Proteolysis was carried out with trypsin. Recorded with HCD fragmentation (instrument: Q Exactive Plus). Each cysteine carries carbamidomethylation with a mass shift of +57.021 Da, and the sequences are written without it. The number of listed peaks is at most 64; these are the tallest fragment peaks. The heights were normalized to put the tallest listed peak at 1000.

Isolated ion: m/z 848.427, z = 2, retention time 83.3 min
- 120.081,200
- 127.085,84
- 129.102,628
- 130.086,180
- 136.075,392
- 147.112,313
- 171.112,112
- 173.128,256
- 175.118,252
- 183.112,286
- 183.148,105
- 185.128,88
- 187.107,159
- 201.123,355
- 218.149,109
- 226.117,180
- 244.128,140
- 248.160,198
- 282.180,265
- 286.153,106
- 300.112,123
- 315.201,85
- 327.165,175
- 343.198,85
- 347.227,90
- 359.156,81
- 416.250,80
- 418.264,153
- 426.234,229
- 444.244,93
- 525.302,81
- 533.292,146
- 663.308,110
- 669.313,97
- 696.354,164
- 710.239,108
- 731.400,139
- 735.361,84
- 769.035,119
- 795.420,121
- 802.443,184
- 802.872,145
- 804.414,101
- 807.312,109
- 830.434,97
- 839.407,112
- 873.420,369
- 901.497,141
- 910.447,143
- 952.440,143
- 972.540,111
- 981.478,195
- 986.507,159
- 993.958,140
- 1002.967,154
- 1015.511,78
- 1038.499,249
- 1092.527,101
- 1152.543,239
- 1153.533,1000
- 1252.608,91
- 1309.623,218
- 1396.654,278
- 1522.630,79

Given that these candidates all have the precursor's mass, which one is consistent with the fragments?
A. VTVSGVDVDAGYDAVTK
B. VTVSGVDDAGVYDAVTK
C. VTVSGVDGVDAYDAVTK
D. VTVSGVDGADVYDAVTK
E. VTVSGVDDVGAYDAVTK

Candidate D. Matched b and y ions by option: 13 for A, 14 for B, 14 for C, 16 for D and 13 for E.

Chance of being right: 99%
Interpreted peaks: y1-H2O 129.102 | y1-NH3 130.086 | immonium Y 136.075 | y1 147.112 | internal AV 171.112 | a2 173.128 | b2-H2O 183.112 | internal VS 187.107 | b2 201.123 | internal VSG-H2O 226.117 | internal VSG 244.128 | y2 248.160 | b3-H2O 282.180 | internal VSGV 343.198 | y3 347.227 | internal SGVD 359.156 | a5 416.250 | y4 418.264 | b5-H2O 426.234 | b5 444.244 | b6-H2O 525.302 | y5 533.292 | y6 696.354 | y7 795.420 | y8 910.447 | y9 981.478 | y10 1038.499 | y11 1153.533 | y12 1252.608 | y13 1309.623 | y14 1396.654